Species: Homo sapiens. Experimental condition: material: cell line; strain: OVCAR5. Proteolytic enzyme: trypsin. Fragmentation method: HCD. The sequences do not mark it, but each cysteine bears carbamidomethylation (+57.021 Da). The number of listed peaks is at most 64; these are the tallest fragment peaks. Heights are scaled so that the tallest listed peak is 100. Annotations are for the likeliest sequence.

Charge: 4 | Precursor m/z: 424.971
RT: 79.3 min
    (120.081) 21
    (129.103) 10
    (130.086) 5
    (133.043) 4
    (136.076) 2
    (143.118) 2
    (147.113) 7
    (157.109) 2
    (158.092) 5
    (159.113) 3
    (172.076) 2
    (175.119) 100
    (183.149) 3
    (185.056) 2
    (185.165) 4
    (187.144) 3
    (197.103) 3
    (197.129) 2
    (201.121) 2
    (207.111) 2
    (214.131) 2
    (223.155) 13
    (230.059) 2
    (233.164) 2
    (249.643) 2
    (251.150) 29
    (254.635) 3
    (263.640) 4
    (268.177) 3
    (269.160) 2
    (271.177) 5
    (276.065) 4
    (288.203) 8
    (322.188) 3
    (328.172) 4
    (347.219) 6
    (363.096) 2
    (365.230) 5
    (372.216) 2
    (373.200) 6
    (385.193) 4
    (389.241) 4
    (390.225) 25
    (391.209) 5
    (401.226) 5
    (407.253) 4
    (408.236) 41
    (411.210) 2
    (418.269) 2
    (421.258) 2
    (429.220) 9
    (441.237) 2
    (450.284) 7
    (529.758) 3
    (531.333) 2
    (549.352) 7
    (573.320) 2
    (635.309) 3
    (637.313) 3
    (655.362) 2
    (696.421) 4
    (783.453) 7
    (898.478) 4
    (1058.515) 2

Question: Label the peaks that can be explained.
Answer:
147.113: y1+
450.284: y3+
549.352: y4+
696.421: y5+
783.453: y6+
898.478: y7+
1058.515: y8+
529.758: y8++
391.209: y9+++
214.131: b2+
328.172: b3+
429.220: b4+
263.640: b5++
129.103: y1-H2O+
130.086: y1-NH3+
441.237: y7-NH3++
197.103: b2-NH3+
411.210: b4-H2O+
254.635: b5-H2O++
401.226: a4+
363.096: internal CDS
120.081: Imm-F
133.043: Imm-C(cam)

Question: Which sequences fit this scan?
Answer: GRNTPLCDSFVFRK
Match confidence: 0.99
Not ruled out: none

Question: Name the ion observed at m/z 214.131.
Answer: m/z 214.131, ion b2+, the first 2 residues (GR), charge 1+.

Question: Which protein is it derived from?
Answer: Fatty acid CoA ligase Acsl3 (ACSL3, O95573), residues 423 to 436.

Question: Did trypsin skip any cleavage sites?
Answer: 2 missed: after R2 and R13.